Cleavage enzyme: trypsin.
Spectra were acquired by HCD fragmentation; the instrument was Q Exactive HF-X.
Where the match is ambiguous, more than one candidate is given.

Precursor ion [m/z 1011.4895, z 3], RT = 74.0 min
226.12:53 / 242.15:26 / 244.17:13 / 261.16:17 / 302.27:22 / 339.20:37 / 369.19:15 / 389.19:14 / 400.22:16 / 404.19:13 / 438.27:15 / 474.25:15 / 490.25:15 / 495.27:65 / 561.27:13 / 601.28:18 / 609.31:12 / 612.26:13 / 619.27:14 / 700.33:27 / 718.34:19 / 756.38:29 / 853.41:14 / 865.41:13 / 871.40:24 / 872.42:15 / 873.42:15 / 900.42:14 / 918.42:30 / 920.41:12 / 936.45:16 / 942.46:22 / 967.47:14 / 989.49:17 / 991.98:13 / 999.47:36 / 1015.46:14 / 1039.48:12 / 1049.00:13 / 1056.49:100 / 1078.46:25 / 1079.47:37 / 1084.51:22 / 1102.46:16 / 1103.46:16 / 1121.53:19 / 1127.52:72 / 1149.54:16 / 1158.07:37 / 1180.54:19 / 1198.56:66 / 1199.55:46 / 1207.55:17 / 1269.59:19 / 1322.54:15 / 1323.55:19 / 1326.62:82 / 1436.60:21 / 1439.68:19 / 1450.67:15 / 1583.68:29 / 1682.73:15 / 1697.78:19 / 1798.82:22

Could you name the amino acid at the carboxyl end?
That is lysine (K).

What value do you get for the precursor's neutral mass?
Take the m/z, subtract 1.00728, multiply what remains by 3, and you get 3031.447 Da.

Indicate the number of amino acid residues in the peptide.
31 residues.

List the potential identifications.
ALGM[+15.9949]ETVFANALTGSNLGAAAGGADFNPHNK
Conf.: confident
Runners-up: -

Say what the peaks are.
mz,ion
242.15,b3
261.16,y2
389.19,b4
400.22,int NALT
404.19,int FANA
495.27,y4
601.28,b6-H2O
609.31,y5
619.27,b6
700.33,b7-H2O
718.34,b7
756.38,y6
853.41,y7-H2O
865.41,b8
871.40,y7
918.42,b9-H2O
936.45,b9
942.46,y8
991.98,y21²⁺
999.47,y9
1039.48,y10-NH3
1049.00,y22²⁺
1056.49,y10
1084.51,y23²⁺
1121.53,b11
1127.52,y11
1149.54,y24-NH3²⁺
1158.07,y24²⁺
1180.54,y12-H2O
1198.56,y12
1269.59,y13
1326.62,y14
1439.68,y15
1697.78,y18
1798.82,y19

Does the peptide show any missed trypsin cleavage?
No.

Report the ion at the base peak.
mz=1056.49; ion=y10; description=the last 10 residues (GGADFNPHNK), charge 1+